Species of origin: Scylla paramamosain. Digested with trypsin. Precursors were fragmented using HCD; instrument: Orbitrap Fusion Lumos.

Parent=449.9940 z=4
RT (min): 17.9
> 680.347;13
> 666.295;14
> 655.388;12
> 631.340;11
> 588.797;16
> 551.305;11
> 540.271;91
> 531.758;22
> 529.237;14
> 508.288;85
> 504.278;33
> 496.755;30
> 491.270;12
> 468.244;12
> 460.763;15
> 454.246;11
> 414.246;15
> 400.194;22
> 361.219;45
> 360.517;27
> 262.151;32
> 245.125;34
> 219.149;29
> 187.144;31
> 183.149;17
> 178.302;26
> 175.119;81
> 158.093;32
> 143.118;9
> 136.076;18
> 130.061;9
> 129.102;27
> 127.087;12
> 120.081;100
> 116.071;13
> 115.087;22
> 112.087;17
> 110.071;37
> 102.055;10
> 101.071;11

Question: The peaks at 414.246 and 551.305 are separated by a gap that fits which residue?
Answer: The residue matching the gap of 137.059 is histidine (H), residue mass 137.059.

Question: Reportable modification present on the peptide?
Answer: No modifications to list.

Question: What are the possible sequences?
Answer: SGLRHEARGDPIFVSR
How sure: 99%

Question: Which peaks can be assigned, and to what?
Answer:
ion	m/z
y(1)	175.119
y(2)	262.151
y(3)	361.219
y(4)	508.288
b(4)	414.246
b(5)	551.305
b(6)	680.347
b(8)^2	454.246
b(10)^2	540.271
b(10)^3	360.517
b(11)^2	588.797
y(1)-NH3	158.093
y(2)-NH3	245.125
b(10)-NH3^2	531.758
int(ARGD)	400.194
immonium E	102.055
immonium H	110.071
immonium R-NH3	112.087
immonium F	120.081

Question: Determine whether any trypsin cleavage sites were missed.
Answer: The chain stayed uncut after R4 and R8, which makes 2.

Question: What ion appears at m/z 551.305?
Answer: The peak at m/z 551.305 comes from b(5), that is, the first 5 residues (SGLRH), charge 1+.

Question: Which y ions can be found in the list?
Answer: y1, y2, y3 and y4.

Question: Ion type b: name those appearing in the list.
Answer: b4, b5, b6, b8, b10 and b11.